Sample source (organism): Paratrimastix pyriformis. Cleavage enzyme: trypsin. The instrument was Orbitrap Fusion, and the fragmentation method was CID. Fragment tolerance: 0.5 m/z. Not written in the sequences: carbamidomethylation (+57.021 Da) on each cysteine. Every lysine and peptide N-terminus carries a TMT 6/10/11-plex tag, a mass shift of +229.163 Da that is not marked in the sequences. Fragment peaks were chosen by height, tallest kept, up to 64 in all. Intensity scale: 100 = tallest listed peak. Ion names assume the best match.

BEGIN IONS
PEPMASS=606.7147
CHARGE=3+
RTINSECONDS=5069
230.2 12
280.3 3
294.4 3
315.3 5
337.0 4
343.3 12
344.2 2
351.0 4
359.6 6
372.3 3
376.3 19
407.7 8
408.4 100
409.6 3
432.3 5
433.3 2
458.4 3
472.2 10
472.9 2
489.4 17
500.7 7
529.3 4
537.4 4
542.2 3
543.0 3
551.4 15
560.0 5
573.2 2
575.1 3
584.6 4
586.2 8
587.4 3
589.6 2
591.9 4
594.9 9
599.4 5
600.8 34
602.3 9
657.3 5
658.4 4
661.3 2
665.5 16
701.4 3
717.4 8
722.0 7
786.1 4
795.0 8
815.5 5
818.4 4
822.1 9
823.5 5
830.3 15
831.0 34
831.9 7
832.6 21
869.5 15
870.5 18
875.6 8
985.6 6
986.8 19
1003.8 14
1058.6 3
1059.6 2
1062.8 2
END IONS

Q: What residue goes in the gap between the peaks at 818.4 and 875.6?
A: Here the gap is 57.2, a match for glycine (G) with its residue mass of 57.0.

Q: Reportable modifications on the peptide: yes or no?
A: No, none to report.

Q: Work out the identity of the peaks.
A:
376.3  y1 +K
489.4  y2 +L
602.3  y3 +I
717.4  y4 +D
818.4  y5 +T
875.6  y6 +G
1003.8  y7 +Q
560.0  y8^2+ +D
815.5  b3 +KLD
408.4  b3^2+
665.5  b8^2+
722.0  b9^2+ +L
472.2  b4^2+ or y2-17
600.8  p-18^3+

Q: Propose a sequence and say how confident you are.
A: KLDQGTDILK (confident, 99%)

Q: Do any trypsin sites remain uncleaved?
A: Number missed: 1, directly after K1.

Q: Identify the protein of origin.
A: Vesicle transport v-snare protein (PAPYR_6499, A0ABQ8UFC2), residues 130 to 139.

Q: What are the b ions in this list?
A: b3, b8 and b9.